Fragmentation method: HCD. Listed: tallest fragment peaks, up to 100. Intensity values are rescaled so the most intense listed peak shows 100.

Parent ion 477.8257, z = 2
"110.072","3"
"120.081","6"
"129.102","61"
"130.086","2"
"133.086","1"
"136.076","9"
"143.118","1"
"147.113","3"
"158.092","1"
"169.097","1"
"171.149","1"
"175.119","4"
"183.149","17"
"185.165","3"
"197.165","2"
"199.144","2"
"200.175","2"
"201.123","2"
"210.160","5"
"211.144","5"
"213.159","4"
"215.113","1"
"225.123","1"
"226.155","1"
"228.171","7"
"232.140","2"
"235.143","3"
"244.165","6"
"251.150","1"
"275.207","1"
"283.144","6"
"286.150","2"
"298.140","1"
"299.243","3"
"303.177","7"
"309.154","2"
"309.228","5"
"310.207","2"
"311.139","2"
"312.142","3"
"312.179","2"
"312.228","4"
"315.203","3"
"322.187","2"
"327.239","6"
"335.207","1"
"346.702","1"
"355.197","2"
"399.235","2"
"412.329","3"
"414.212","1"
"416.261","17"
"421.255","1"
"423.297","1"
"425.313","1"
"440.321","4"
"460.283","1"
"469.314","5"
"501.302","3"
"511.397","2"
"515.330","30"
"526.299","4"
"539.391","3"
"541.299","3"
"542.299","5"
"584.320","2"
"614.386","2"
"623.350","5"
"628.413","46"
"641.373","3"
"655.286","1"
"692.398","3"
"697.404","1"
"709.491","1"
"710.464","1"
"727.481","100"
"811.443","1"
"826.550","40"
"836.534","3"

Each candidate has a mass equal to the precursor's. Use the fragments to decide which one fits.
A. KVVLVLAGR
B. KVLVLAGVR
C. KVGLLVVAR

KVVLVLAGR, candidate A.

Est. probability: 99%
Fragment annotation:
  175.119 y1
  232.140 y2
  303.177 y3
  416.261 y4
  515.330 y5
  628.413 y6
  727.481 y7
  826.550 y8
  228.171 b2
  327.239 b3
  440.321 b4
  539.391 b5
  158.092 y1-NH3
  215.113 y2-NH3
  286.150 y3-NH3
  399.235 y4-NH3
  210.160 b2-H2O
  211.144 b2-NH3
  309.228 b3-H2O
  423.297 b4-NH3
  200.175 a2
  299.243 a3
  412.329 a4
  511.397 a5
  469.314 prec-NH3 2+
  171.149 internal-VV-CO
  185.165 internal-VL-CO
  199.144 internal-VV
  213.159 internal-VL
  312.228 internal-VVL
  425.313 internal-VLVL